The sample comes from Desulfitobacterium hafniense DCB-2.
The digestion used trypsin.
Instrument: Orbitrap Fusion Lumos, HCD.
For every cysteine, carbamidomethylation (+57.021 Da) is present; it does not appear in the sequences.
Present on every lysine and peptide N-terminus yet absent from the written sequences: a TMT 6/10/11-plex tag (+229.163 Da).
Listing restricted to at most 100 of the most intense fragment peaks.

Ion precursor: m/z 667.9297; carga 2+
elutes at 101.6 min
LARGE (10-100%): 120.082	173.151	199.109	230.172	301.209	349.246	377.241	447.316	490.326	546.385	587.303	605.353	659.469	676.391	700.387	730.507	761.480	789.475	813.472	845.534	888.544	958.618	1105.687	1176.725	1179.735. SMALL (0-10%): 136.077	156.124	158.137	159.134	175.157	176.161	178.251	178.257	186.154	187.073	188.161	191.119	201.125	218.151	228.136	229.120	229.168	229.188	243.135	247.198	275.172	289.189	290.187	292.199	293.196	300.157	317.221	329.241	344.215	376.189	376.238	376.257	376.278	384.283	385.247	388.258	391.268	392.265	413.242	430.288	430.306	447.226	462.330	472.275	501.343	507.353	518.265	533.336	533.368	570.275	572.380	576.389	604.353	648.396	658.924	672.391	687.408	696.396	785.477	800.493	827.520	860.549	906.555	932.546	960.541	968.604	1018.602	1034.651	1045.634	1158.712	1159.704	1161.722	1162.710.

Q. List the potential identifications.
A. FIDALVKA [almost certain, 99%]

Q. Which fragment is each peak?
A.
Imm-F: 120.082
int DA: 187.073
int ID-CO: 201.125
int ID: 229.120
intact tag: 230.172
int IDA: 300.157
a1: 349.246
b1: 377.241
int IDAL: 413.242
y2-NH3: 430.288
y2: 447.316
a2: 462.330
b2: 490.326
y3: 546.385
b3: 605.353
a4: 648.396
prec-H2O^2: 658.924
y4: 659.469
b4: 676.391
y5: 730.507
a5: 761.480
b5: 789.475
y6-H2O: 827.520
y6: 845.534
a6: 860.549
b6: 888.544
y7: 958.618

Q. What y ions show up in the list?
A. y2, y3, y4, y5, y6 and y7.

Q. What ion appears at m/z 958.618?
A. m/z 958.618 represents y7, namely the last 7 residues (IDALVKA), charge 1+.